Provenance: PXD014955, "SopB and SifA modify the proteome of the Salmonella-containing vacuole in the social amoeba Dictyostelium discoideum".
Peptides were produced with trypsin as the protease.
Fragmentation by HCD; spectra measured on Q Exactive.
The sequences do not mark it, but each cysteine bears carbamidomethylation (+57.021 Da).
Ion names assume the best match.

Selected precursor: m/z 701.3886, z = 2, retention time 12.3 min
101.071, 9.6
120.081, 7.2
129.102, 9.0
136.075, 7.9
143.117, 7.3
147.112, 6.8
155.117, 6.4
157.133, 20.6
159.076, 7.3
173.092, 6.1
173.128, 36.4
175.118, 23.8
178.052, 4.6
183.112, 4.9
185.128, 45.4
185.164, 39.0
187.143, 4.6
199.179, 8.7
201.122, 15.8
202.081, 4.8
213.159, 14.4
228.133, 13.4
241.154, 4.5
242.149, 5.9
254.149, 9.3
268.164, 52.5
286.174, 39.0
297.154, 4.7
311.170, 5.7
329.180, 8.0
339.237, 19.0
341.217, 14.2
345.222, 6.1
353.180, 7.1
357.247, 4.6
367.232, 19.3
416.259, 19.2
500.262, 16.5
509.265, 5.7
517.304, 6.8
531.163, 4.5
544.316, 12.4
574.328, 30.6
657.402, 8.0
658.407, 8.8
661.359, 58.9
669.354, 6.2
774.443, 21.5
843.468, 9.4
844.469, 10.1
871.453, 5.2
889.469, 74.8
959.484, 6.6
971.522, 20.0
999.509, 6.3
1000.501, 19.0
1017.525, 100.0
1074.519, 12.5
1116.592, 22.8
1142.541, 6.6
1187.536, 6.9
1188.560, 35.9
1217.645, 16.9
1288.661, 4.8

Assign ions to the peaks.
175.118 is y1, 416.259 is y4, 517.304 is y5, 574.328 is y6, 661.359 is y7, 774.443 is y8, 889.469 is y9, 1017.525 is y10, 509.265 is y10++, 1116.592 is y11, 1217.645 is y12, 185.128 is b2, 286.174 is b3, 871.453 is y9-H2O, 999.509 is y10-H2O, 1000.501 is y10-NH3, 500.262 is y10-H2O++, 268.164 is b3-H2O, 367.232 is b4-H2O, 157.133 is a2, 159.076 is internal-GT, 173.092 is internal-AT, 173.128 is internal-TV-CO, 183.112 is internal-TV-H2O, 201.122 is internal-TV, 228.133 is internal-VQ, 242.149 is internal-GAL, 311.170 is internal-TVQ-H2O, 329.180 is internal-TVQ, 101.071 is imm Q

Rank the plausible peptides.
IATVQS[Formyl]ISGTGALR
Assignment confidence: 90%